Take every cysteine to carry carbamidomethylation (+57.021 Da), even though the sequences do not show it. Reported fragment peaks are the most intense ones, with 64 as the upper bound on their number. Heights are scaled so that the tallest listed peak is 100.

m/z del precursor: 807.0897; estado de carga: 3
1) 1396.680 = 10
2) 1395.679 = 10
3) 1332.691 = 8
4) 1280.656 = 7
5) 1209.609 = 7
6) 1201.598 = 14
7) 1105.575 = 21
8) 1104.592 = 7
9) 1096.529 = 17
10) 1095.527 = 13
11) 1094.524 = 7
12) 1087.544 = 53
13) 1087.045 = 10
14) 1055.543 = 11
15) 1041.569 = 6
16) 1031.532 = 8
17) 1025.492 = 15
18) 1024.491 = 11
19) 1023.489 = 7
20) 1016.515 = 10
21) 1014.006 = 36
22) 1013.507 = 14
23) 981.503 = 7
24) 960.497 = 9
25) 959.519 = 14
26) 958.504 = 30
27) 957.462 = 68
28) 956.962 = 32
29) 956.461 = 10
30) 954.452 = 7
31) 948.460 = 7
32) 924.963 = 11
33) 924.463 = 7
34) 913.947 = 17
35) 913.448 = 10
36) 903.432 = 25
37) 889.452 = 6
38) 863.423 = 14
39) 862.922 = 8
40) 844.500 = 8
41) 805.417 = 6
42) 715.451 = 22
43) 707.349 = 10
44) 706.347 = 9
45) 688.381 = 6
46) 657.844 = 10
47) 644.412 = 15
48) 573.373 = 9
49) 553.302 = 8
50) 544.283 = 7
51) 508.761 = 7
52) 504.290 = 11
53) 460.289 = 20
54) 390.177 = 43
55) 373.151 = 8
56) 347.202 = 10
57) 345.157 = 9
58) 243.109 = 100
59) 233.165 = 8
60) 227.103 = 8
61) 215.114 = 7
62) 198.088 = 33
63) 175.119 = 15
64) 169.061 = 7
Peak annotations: 175.119: y1, 347.202: y3, 460.289: y4, 508.761: b10 2+, 544.283: b11 2+, 573.373: y5, 644.412: y6, 657.844: b13 2+, 715.451: y7, 844.500: y8, 903.432: b9, 1016.515: b10, 1041.569: y10-CH4SO, 1087.544: b11, 1105.575: y10, 1201.598: b12, 1332.691: y12
Putative peptide: RTPGFTGADLANLM(+15.99)NEAAILTAR
Confidence in the match: confident, 99%
Elemental formula: C103H171N31O34S
Error: +6.1 ppm
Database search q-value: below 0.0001
Precursor neutral mass: 2418.247 Da
Order taken from the database: R1-D9, M14-N15, T21-A22

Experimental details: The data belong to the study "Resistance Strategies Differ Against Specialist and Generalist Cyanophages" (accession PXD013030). The sample: organism: Synechococcus; treatment: cyanophage infection. Proteins were proteolysed with trypsin. Fragmentation was carried out by HCD, with Q Exactive as the instrument.